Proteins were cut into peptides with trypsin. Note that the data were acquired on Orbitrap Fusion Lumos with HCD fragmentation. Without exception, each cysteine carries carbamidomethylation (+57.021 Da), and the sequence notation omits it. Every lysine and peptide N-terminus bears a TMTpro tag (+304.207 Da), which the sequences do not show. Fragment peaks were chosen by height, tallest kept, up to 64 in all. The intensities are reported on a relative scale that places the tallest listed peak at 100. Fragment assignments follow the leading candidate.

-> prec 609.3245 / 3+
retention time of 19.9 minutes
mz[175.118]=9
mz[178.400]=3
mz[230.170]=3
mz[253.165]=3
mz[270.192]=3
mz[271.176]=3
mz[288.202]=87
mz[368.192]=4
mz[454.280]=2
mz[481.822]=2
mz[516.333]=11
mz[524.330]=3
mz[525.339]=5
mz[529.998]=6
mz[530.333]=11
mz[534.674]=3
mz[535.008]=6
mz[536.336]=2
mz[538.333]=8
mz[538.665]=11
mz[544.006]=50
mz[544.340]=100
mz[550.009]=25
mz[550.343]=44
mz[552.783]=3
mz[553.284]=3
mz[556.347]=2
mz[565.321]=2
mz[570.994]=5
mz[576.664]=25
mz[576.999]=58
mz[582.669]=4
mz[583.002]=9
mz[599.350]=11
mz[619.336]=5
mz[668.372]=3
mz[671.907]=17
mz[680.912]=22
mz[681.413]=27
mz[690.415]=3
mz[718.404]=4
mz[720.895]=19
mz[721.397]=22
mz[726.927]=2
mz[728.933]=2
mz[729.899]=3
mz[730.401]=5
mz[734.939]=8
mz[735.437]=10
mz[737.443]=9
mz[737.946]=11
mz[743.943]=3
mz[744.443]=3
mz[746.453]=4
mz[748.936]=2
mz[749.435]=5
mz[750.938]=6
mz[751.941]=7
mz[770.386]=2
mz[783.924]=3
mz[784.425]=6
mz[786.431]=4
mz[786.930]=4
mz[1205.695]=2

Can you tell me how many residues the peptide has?
9 amino acid residues.

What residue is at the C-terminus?
R (arginine).

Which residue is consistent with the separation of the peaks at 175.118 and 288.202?
The spacing of 113.084 matches leucine or isoleucine (L/I), whose residue mass is 113.084.

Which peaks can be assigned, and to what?
175.118: y1
288.202: y2
599.350: y5
270.192: y2-H2O
271.176: y2-NH3
668.372: y6-H3PO4
481.822: b3-H3PO4++
565.321: b4-H3PO4++
720.895: b7-H3PO4++
576.664: p-H3PO4+++
721.397: b7-H3PO4++ iso1

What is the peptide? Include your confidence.
KS(ph)RS(ph)PVDLR
Confidence: very strong, 99%

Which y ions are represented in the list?
y1, y2 and y5.